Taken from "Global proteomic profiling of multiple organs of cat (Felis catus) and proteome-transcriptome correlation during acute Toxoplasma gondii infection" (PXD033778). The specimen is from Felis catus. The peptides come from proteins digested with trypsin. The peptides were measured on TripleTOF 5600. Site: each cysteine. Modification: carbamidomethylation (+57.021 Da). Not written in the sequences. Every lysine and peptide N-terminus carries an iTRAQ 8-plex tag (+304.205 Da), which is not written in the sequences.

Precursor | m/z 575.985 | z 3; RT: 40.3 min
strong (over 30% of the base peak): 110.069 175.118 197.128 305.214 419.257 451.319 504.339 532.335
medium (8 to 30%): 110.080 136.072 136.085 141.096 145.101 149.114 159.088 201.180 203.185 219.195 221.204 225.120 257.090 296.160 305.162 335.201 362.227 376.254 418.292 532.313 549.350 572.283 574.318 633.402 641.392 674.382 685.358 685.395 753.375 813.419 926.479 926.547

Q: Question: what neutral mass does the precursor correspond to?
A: Taking the proton mass 1.00728 off the m/z and then multiplying by 3 gives 1724.933 Da.

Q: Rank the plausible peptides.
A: NLHMLQISYFR - high

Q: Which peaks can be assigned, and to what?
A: 110.069 = Imm-H, 136.072 = Imm-Y, 175.118 = y1, 305.162 = y2-NH3, 335.201 = b3++, 419.257 = b1, 504.339 = a2, 532.335 = b2, 572.283 = y4, 641.392 = a3, 685.358 = y5, 813.419 = y6

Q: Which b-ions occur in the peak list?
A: b1, b2 and b3.